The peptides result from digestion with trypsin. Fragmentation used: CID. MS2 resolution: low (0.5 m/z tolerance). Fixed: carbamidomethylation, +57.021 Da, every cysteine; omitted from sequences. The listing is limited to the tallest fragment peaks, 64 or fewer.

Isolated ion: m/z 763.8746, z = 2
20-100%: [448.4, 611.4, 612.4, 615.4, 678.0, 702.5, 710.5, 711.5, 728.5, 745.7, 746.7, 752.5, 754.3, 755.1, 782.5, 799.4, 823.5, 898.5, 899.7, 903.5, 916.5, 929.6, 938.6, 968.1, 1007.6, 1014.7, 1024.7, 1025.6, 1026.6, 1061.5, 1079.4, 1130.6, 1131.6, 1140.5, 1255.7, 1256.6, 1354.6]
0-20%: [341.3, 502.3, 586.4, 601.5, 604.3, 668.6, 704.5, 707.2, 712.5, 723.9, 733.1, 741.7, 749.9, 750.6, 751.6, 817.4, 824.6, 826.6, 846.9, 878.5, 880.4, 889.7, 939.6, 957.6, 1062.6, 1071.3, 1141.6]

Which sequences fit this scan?
ATVDDSDIVYGMLK
Posterior probability: 99%

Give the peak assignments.
611.4	y5
755.1	parent-H2O^2
678.0	y12^2
710.5	y6
1255.7	y11
1025.6	y9
448.4	y4
1140.5	y10
938.6	y8
898.5	b9-H2O
1256.6	y11 13C
823.5	y7
916.5	b9
799.4	b8-H2O
728.5	y13^2
1079.4	b10
1007.6	y9-H2O
612.4	y5 13C
1061.5	b10-H2O
1354.6	y12
1026.6	y9 13C
711.5	y6 13C
1141.6	y10 13C
704.5	b7
817.4	b8
939.6	y8 13C
502.3	b5
824.6	y7 13C
1062.6	b10-H2O 13C